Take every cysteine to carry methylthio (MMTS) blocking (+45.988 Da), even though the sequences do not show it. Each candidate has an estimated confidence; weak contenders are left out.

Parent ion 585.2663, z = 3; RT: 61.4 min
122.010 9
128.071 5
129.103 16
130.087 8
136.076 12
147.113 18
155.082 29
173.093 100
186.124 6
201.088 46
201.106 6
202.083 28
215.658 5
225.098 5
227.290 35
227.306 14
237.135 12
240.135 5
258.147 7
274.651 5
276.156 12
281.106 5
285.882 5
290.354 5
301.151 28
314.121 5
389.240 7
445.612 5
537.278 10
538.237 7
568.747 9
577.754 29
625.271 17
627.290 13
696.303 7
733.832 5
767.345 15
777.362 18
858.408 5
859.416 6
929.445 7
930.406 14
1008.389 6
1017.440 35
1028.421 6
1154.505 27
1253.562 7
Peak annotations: 129.10 y1-18, 130.09 y1-17, 136.08 imm(Y), 147.11 y1, 173.09 a2, 201.09 b2, 202.08 SN internal, 225.10 HS internal, 237.14 VH internal, 258.15 y2-18, 276.16 y2, 301.15 SNV internal, 389.24 y3, 538.24 y4, 568.75 y10-18^2, 577.75 y10^2, 625.27 y5, 627.29 y11^2, 696.30 y6, 767.35 y7, 777.36 y14^2, 930.41 y8, 1017.44 y9, 1154.51 y10, 1253.56 y11
Candidate: AESNVVHSYAASCIEK
Reliability: high
Modifications: only the fixed ones
Monoisotopic mass: 1752.7811 Da
Error: -2.3 ppm
Intensity explained: 72%
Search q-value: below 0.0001
Residues whose order the peaks leave open: A1-E2, S3-V5

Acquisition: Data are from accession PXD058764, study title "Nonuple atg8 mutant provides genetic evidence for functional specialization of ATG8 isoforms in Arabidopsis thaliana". Sample from Arabidopsis thaliana. Recorded for this sample: strain: Col-0; material: seedlings, 7-day-old; extract: streptavidin pull-down of biotinylated proteins, on-bead trypsin digest. Protease used: trypsin. Fragmentation was carried out by HCD, with Orbitrap Exploris 480 as the instrument.